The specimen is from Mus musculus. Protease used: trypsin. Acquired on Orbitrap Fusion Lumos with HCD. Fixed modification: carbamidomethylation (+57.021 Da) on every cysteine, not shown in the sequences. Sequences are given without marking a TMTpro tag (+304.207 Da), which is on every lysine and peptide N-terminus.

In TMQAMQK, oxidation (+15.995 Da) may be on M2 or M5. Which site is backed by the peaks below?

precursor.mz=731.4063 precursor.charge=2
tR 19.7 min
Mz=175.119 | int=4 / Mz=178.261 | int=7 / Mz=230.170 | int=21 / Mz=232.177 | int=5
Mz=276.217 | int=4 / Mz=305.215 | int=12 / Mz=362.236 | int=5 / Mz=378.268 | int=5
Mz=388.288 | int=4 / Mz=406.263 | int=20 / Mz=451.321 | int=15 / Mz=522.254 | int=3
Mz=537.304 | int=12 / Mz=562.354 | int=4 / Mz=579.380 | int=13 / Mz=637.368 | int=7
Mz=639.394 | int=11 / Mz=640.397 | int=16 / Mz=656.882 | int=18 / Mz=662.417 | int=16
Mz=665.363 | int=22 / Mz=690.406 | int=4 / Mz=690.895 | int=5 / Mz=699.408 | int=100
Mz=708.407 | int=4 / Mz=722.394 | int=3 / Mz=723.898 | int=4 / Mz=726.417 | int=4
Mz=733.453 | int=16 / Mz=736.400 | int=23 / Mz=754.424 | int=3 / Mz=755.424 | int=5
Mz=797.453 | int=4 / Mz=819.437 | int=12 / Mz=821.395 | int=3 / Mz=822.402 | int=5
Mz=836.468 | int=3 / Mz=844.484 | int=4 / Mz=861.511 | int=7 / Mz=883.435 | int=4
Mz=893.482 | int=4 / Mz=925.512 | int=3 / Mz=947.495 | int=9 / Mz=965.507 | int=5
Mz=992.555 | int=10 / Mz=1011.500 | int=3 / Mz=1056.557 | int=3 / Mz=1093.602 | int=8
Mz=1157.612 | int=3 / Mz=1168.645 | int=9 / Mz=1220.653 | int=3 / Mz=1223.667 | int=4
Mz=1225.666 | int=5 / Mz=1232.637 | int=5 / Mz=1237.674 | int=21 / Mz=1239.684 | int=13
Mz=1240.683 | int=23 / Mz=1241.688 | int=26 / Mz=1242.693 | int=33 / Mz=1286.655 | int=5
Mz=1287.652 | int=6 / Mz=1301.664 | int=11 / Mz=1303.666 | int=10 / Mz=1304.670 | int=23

With the modification on M5 there is a fit to b2 at 537.304, b3 at 665.363 and b4 at 736.400; with it on M2 there is not. The modification sits at M5, so the peptide is TMQAM(+15.99)QK.

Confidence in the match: 0.99
Fragment assignments: 451.321 is y1 | 579.380 is y2 | 726.417 is y3 | 797.453 is y4 | 925.512 is y5 | 1056.557 is y6 | 406.263 is b1 | 537.304 is b2 | 665.363 is b3 | 736.400 is b4 | 883.435 is b5 | 1011.500 is b6 | 562.354 is y2-NH3 | 662.417 is y3-CH4SO | 708.407 is y3-H2O | 733.453 is y4-CH4SO | 861.511 is y5-CH4SO | 992.555 is y6-CH4SO | 819.437 is b5-CH4SO | 947.495 is b6-CH4SO | 378.268 is a1 | 637.368 is a3 | 699.408 is precursor-CH4SO²⁺ | 305.215 is tag ion